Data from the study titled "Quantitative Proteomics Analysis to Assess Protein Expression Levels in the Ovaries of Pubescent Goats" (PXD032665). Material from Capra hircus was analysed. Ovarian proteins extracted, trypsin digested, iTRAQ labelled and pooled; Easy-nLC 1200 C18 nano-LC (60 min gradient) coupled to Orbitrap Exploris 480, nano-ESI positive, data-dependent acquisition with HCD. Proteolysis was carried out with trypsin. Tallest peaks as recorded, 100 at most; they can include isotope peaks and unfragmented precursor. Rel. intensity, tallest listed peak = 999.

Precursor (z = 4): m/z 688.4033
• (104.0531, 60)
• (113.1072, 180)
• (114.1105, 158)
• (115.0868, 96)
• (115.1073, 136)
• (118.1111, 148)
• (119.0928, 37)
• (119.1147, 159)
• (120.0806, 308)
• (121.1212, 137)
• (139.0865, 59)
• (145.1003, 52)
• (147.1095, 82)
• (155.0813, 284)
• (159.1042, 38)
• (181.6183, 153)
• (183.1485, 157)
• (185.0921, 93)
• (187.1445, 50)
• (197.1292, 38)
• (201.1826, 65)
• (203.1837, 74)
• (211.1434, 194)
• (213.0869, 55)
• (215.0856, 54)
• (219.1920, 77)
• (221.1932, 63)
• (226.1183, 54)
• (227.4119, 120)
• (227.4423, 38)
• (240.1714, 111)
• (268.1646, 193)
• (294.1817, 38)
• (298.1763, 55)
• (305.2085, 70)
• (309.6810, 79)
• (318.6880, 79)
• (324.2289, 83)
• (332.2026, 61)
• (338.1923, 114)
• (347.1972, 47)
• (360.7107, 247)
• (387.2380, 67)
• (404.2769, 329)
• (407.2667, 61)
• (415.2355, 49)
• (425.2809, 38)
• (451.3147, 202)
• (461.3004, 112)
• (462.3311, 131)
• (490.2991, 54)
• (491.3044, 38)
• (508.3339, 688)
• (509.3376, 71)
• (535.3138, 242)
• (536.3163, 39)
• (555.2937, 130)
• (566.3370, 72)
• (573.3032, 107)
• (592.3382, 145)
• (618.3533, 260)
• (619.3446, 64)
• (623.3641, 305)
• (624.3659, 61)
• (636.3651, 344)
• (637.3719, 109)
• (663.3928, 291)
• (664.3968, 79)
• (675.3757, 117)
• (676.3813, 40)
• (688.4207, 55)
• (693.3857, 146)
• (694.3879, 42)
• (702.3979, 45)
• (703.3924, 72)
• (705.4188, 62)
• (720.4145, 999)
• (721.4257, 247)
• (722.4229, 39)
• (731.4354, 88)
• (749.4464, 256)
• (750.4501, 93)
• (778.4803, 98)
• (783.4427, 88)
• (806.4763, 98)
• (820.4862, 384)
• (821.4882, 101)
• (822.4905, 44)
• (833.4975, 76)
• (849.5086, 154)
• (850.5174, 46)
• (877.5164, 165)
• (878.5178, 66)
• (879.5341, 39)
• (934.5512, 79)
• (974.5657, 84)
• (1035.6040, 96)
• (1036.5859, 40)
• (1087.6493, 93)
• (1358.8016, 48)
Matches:
1. [iTRAQ8plex]-VMTIAPGLFGTPLLTTLPD[Carbamidomethyl]K[iTRAQ8plex] - 0.90
Modified residues: an iTRAQ 8-plex tag on the N-terminus, carbamidomethylation on D19 and an iTRAQ 8-plex tag on K20
Monoisotopic mass: 2749.5913 Da
Precursor mass error: -2.6 ppm
Protein: 3-hydroxyacyl-CoA dehydrogenase type-2 (HSD17B10, A0A452F0G2)
Observed mass: 2749.584 Da
Fragment assignments: 104.0531 is imm M; 113.1072 is reporter ion; 114.1105 is reporter ion; 115.1073 is reporter ion; 118.1111 is reporter ion; 119.1147 is reporter ion; 121.1212 is reporter ion; 155.0813 is internal PG; 183.1485 is internal PL-CO; 211.1434 is internal PL; 226.1183 is internal APG; 268.1646 is internal PGL; 305.2085 is intact tag; 324.2289 is internal PLL; 360.7107 is y3++; 404.2769 is b1+; 451.3147 is y1+; 535.3138 is b2+; 536.3163 is b2+ isotope; 566.3370 is y7-NH3++; 573.3032 is internal PGLFGT; 618.3533 is b3-H2O+; 623.3641 is y2+; 624.3659 is y2+ isotope; 636.3651 is b3+; 637.3719 is b3+ isotope; 702.3979 is y3-H2O+; 703.3924 is y3-NH3+; 720.4145 is y3+; 731.4354 is b4-H2O+; 749.4464 is b4+; 750.4501 is b4+ isotope; 820.4862 is b5+; 821.4882 is b5+ isotope; 822.4905 is b5+ 2nd isotope; 833.4975 is y4+; 934.5512 is y5+; 974.5657 is b7+; 1035.6040 is y6+; 1087.6493 is b8+; 1358.8016 is y9+